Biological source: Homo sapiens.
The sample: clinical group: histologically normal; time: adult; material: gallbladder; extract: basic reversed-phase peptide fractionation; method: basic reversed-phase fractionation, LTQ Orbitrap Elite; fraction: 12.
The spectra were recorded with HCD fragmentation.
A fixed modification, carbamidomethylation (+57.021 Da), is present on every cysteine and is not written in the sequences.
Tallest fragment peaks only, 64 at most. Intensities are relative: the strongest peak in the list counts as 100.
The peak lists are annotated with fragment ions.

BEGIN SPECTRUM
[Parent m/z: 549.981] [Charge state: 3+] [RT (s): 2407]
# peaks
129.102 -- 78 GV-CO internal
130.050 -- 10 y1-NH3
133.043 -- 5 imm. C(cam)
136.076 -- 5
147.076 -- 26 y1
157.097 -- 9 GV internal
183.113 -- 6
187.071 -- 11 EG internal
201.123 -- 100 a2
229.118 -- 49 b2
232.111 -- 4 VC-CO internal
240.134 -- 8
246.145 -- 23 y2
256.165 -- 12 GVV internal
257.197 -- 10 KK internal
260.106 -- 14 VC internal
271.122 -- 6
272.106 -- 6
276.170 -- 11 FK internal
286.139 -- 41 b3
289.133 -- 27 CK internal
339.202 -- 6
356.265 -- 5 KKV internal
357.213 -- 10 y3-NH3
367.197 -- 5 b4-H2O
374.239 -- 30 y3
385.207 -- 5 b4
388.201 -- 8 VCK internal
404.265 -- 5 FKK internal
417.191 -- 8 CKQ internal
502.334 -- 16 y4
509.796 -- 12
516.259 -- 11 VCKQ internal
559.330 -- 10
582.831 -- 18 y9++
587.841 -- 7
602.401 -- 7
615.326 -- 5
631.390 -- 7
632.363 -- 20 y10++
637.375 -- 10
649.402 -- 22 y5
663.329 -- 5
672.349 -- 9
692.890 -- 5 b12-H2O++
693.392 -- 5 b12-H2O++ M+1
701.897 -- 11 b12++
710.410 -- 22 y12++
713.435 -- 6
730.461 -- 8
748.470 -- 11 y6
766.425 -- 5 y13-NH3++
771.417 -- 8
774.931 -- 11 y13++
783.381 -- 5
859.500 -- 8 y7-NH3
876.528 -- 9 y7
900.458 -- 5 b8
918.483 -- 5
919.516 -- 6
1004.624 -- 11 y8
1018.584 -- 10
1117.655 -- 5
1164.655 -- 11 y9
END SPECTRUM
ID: VEGVVCKQVFKKVQ
Confidence: firm, 99%
PTMs: only the fixed ones
Theoretical neutral mass: 1646.9178 Da
Intensity explained: 82%
Organism: Homo sapiens
Order taken from the database: none